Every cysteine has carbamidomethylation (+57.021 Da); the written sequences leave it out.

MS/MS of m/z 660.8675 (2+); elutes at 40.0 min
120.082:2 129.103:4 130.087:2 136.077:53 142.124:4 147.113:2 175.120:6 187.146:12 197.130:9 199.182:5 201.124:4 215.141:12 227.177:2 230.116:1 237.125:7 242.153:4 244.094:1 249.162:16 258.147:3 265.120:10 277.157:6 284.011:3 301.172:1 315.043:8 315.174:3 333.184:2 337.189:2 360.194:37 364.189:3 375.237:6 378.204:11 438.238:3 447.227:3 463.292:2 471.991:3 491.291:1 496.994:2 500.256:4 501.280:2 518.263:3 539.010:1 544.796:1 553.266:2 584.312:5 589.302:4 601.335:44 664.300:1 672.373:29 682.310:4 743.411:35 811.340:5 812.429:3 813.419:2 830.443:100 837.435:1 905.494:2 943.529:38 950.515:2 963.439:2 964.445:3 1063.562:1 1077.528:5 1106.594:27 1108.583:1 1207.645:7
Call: ITYLSAAPESLR (confidence 99%)
Modifications: none
Chemical formula: C59H97N15O19
Theoretical neutral mass: 1319.7085 Da
Backbone bonds with an ion: 9 of 11
Source protein: Cytoplasmic dynein 2 heavy chain 1 (DYNC2H1, Q8NCM8)
Organism: Homo sapiens
Precursor neutral mass: 1319.720 Da
Peaks accounted for: 175.12 y_1 +R; 375.24 y_3 +SL; 601.34 y_5 +PE; 672.37 y_6 +A; 743.41 y_7 +A; 830.44 y_8 +S; 943.53 y_9 +L; 1106.59 y_10 +Y; 1207.65 y_11 +T; 215.14 b_2 +IT; 378.20 b_3 +Y; 491.29 b_4 +L; 584.31 y_5-NH3; 812.43 y_8-H2O; 813.42 y_8-NH3; 544.80 y_10-H2O^2; 197.13 b_2-H2O; 360.19 b_3-H2O; 187.15 a_2; 463.29 a_4; 201.12 internal LS; 230.12 internal SAA; 237.13 internal TY-CO; 249.16 internal YL-CO; 265.12 internal TY; 277.16 internal YL; 364.19 internal YLS; 136.08 imm(Y)

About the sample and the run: Taxon: Homo sapiens. MS/MS fragmentation: HCD.